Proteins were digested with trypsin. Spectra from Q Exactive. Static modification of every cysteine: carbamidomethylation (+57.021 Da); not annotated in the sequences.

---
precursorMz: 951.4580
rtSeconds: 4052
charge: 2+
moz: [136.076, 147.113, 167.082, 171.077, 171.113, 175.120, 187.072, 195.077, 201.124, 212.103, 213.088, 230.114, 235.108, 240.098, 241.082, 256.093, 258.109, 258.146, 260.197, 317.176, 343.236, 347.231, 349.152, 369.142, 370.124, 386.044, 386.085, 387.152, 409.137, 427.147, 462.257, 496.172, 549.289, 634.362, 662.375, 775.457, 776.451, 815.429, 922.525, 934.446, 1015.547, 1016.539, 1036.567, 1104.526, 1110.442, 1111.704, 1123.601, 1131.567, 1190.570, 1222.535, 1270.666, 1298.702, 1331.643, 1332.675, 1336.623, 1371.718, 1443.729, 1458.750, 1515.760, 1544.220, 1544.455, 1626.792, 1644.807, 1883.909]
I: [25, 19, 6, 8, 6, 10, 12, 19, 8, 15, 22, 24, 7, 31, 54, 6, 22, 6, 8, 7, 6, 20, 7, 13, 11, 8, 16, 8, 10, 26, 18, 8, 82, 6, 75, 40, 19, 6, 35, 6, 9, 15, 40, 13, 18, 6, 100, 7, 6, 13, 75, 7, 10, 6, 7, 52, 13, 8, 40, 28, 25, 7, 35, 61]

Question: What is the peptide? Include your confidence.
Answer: QEEGSTFSNFLLSDSLK
ID confidence: 99%

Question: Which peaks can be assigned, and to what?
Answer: {"y10": 1123.601, "y5": 549.289, "y6": 662.375, "y11": 1270.666, "b2-NH3": 241.082, "y12": 1371.718, "y7": 775.457, "y14": 1515.760, "y9": 1036.567, "y15": 1644.807, "y8": 922.525, "b2-H2O": 240.098, "b4-NH3": 427.147, "a2": 230.114, "b2": 258.109, "y3": 347.231, "y1": 147.113, "b10-NH3": 1110.442, "y4": 462.257, "b3-H2O": 369.142, "b11-H2O": 1222.535, "int. EG": 187.072, "b3-NH3": 370.124, "y13": 1458.750, "int. LS": 201.124, "b3": 387.152, "y2": 260.197, "int. FSN": 349.152, "y15-H2O": 1626.792, "int. FS": 235.108}

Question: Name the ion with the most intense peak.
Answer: The peak at m/z 1123.601 is the ion y10, which here means the last 10 residues (SNFLLSDSLK), charge 1+.

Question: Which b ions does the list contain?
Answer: b2 and b3.

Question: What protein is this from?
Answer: LPS-assembly protein LptD (FUT82_16945, A0AAE6IWV9, Treponema phagedenis), residues 305 to 321 (other genes whose proteins hold it: 1).